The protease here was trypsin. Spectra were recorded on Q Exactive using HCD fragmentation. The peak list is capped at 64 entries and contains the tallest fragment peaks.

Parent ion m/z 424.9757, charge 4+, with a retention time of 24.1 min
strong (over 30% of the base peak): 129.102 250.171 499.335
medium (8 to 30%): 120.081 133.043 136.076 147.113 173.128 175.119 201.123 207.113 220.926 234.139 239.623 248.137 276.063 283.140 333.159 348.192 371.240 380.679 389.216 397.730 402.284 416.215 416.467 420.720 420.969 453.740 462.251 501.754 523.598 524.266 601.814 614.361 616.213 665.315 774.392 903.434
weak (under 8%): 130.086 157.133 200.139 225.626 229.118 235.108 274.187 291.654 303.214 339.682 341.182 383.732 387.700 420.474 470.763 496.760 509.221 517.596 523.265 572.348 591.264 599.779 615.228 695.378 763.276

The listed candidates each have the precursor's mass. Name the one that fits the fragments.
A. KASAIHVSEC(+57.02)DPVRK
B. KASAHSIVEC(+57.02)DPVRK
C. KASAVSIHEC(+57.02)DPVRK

Choice B (KASAHSIVEC(+57.02)DPVRK). Matched b and y ion counts: 15 for A, 21 for B and 15 for C.

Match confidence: secure, 99%
Peak assignments:
129.102  y1-H2O
130.086  y1-NH3
133.043  immonium C(cam)
147.113  y1
173.128  internal-SI-CO
200.139  b2
201.123  internal-SI
229.118  internal-VE
239.623  b5-NH3^2
248.137  b5^2
250.171  y4^2
276.063  internal-C(+57.02)D
283.140  b6-NH3^2
291.654  b6^2
303.214  y2
339.682  b7-NH3^2
341.182  b4-NH3
348.192  b7^2
387.700  y6^2
389.216  b8-NH3^2
397.730  b8^2
402.284  y3
420.474  prec-H2O^4
420.720  prec-NH3^4
420.969  prec-NH3^4+i
453.740  b9-NH3^2
462.251  b9^2
499.335  y4
501.754  y8^2
517.596  b14^3
523.598  y14^3
591.264  b11-NH3^2
599.779  b11^2
601.814  y10^2
614.361  y5
695.378  b7
774.392  y6
903.434  y7